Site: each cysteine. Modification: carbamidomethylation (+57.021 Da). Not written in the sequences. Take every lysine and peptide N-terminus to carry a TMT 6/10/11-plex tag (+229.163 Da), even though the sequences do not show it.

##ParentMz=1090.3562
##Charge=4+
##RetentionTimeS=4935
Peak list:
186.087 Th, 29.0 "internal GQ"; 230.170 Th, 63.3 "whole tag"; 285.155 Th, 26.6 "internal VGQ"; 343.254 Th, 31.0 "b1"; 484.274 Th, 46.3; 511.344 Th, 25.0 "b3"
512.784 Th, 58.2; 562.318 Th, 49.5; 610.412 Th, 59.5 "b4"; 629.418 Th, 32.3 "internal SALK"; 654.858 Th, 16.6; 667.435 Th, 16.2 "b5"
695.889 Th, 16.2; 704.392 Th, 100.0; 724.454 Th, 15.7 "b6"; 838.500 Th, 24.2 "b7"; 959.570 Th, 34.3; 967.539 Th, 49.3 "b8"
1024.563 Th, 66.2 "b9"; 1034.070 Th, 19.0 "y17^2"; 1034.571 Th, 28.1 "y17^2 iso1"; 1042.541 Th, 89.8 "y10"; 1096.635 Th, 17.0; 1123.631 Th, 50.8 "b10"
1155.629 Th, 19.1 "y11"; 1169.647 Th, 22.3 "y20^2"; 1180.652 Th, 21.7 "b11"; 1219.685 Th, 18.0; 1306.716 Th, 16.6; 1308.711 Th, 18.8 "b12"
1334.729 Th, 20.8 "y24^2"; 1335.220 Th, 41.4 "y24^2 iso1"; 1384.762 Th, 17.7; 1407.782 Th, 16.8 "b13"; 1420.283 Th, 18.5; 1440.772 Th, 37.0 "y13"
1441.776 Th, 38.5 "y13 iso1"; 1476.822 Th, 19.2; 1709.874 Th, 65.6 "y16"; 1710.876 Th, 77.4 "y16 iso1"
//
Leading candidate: LPAVGGNEGVGQVIAVGSSVSALKPGDWVIPANAGLGTWR (fairly high, 90%)
Modifications: only the fixed ones; Molecular formula: C191[13C]8H319N51[15N]2O56; Theoretical neutral mass: 4357.3952 Da; Share of listed intensity explained: 70%; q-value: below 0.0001; Protein: Enoyl-[acyl-carrier-protein] reductase, mitochondrial (Mecr, Q9DCS3); Residues: 100-139; Protein's organism: Mus musculus; Order taken from the database: P2-A3, I14-V16, G17-V20, S21-L23, P25-D27, W28-V29, P31-R40

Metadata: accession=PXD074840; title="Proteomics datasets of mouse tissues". In terms of species, the sample is from Mus musculus. Tissue lysis in RIPA, acetone precipitation, trypsin digestion, TMT11plex labelling, ZIC-HILIC glycopeptide enrichment; Vanquish Neo nanoLC, Orbitrap Exploris 240, DDA stepped HCD. Conditions of this sample: strain: C57BL/6N; sex: male and female mixed in TMT set. Proteolysis was carried out with trypsin. Data were collected with HCD fragmentation on Orbitrap Exploris 240.